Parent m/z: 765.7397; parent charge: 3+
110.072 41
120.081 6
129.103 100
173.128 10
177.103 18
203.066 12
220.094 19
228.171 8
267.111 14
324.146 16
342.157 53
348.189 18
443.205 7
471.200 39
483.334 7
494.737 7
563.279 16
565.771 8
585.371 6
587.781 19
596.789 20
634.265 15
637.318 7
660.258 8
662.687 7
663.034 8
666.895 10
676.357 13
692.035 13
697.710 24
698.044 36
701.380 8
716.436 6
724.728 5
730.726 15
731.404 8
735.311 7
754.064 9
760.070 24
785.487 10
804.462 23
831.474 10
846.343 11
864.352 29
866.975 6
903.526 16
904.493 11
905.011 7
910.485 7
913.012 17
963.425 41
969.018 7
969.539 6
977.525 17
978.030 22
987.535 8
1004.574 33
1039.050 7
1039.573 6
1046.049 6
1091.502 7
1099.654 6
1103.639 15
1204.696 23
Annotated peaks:
y2 220.09
y3 348.19
y5 563.28
y6 676.36
y7 804.46
y8 903.53
y9 1004.57
y10 1103.64
y11 1204.70
y12²⁺ 666.90
y13²⁺ 716.44
y15²⁺ 831.47
y16²⁺ 913.01
y17²⁺ 977.53
y18²⁺ 1046.05
y18³⁺ 697.71
b3 342.16
b4 471.20
b5 634.27
b6 735.31
b7 864.35
b8 963.43
b9 1091.50
b10²⁺ 596.79
b15²⁺ 866.98
b16²⁺ 910.49
y2-NH3 203.07
y9-NH3 987.54
y16-NH3²⁺ 904.49
y17-NH3²⁺ 969.02
b3-H2O 324.15
b7-H2O 846.34
b10-H2O²⁺ 587.78
b11-H2O²⁺ 637.32
a2 177.10
a4 443.21
precursor-NH3³⁺ 760.07
int(VK) 228.17
int(HE) 267.11
H immonium 110.07
F immonium 120.08
y18³⁺ 13C 698.04
y17²⁺ 13C 978.03
Possible peptides:
  GFHEYTEVKTVTVKISQKNS (firm)
PTMs: none; Calculated mass: 2294.1907 Da; Matched intensity: 74%; Bonds covered: 17 of 19; Source protein: Aldehyde dehydrogenase 1A1 (ALDH1A1, P00352); Residues: 482-501; Neutral mass: 2294.197 Da

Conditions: Biological source: Homo sapiens. The spectra were recorded with HCD fragmentation.